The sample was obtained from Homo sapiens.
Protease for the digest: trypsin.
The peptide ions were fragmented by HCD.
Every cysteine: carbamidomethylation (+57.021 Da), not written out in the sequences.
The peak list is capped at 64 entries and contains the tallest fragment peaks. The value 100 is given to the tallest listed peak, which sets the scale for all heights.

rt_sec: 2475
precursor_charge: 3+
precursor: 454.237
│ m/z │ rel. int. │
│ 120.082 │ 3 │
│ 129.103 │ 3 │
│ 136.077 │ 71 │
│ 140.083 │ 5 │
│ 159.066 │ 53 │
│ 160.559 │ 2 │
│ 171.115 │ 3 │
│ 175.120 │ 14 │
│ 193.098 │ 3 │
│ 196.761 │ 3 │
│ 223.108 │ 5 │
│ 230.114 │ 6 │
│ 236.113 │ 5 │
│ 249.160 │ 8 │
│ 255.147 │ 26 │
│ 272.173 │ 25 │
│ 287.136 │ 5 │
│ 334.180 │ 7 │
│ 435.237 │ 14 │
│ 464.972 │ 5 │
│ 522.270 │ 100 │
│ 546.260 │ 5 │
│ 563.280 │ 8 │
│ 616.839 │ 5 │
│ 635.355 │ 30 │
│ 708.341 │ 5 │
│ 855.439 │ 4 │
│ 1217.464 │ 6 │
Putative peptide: LYTQGYISYPR
Probability: 99%
Modified residues: none; Chemical formula: C64H93N15O18; Matched intensity: 77%; Cleavages seen: 7 of 10; Precursor neutral mass: 1359.689 Da; Stretches of unproven order: L1-Q4
Annotated peaks: 522.270 = y4, 136.077 = Imm-Y, 635.355 = y5, 255.147 = y2-NH3, 272.173 = y2, 435.237 = y3, 175.120 = y1, 249.160 = a2, 563.280 = b5, 334.180 = int. GYI, 230.114 = int. TQ, 546.260 = b5-NH3, 287.136 = int. TQG, 708.341 = b6-H2O, 855.439 = y7